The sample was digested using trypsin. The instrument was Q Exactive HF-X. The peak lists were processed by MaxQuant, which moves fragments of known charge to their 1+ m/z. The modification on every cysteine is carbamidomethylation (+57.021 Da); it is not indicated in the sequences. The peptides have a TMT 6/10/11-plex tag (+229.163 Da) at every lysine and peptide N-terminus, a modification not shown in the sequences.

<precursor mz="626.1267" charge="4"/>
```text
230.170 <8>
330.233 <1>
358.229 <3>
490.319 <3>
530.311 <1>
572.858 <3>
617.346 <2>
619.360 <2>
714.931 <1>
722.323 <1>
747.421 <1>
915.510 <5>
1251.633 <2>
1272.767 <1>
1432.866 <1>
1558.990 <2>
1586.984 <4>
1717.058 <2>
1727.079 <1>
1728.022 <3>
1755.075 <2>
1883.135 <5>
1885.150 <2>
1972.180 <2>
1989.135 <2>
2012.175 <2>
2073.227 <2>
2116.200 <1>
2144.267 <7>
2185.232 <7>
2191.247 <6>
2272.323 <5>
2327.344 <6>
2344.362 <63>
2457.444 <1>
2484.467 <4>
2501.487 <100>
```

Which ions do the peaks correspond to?
whole tag 230.17, a1 330.23, b1 358.23, y3 490.32, b3 530.31, b4 617.35, y4 619.36, y5 747.42, y7 915.51, y8 1272.77, a9 1558.99, b9 1586.98, y10 1717.06, a11 1727.08, b11 1755.08, b12 1883.14, y12 1885.15, y13 1972.18, b13 2012.18, y14 2073.23, y15 2144.27, prec 2501.49

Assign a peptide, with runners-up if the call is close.
QATSPASKKPAQEGGK
Certainty: high, 99%
Alternative assignments: none found

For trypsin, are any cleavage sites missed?
1 altogether: after K8.

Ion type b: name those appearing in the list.
b1, b3, b4, b9, b11, b12 and b13.